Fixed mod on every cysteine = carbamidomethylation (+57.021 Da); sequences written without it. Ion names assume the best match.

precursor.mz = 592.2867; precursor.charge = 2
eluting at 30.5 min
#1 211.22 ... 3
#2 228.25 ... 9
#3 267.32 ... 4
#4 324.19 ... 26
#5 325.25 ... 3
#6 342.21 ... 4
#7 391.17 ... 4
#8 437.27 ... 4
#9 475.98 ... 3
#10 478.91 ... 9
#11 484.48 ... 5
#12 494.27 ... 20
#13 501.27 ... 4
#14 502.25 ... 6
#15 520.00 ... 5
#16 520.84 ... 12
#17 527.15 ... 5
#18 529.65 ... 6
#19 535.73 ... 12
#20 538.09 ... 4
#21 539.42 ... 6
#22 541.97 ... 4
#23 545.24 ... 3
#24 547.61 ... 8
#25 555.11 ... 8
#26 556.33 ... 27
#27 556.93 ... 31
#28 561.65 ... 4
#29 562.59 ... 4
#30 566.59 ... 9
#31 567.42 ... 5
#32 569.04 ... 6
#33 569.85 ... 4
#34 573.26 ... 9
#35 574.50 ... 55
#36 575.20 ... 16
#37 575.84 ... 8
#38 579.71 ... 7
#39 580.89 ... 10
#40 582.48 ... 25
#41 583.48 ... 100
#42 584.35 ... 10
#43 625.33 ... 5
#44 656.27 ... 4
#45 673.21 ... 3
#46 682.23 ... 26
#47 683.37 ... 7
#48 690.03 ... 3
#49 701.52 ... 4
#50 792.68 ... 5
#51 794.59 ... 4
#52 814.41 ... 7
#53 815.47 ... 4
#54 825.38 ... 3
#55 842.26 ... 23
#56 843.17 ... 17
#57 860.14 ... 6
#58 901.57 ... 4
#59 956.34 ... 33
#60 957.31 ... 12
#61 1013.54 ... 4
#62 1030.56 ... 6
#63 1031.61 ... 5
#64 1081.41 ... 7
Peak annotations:
324.19  y4
437.27  y5 +I
494.27  y6 +G
625.33  y7 +M
682.23  y8 +G
842.26  y9 +C
956.34  y10 +N
478.91  y10^2+
535.73  y11^2+ +N
228.25  b2 +LN
342.21  b3 +N
502.25  b4 +C
825.38  y9-NH3
673.21  b6-NH3
583.48  precursor-H2O^2+
683.37  y8 iso1
Rank 1: LNNCGMGIGGGK(+6) [very high, 99%]
Formula: C40[13C]6H80N16O16S2
Monoisotopic mass: 1182.5581 Da
Matched intensity: 42%
Bond coverage: 8 of 11
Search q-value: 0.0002
Organism: Mus musculus
Neutral mass: 1182.559 Da

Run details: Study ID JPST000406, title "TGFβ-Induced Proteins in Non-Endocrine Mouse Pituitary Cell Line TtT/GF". The specimen is from Mus musculus. The sample: strain: TtT/GF; material: cultured cells; silac mix: vehicle (light) and TGFβ (heavy); fraction: fraction 23. Protein cleavage by trypsin. Data acquired on LTQ Orbitrap. Fragment masses are of low resolution, good to about 0.5 m/z.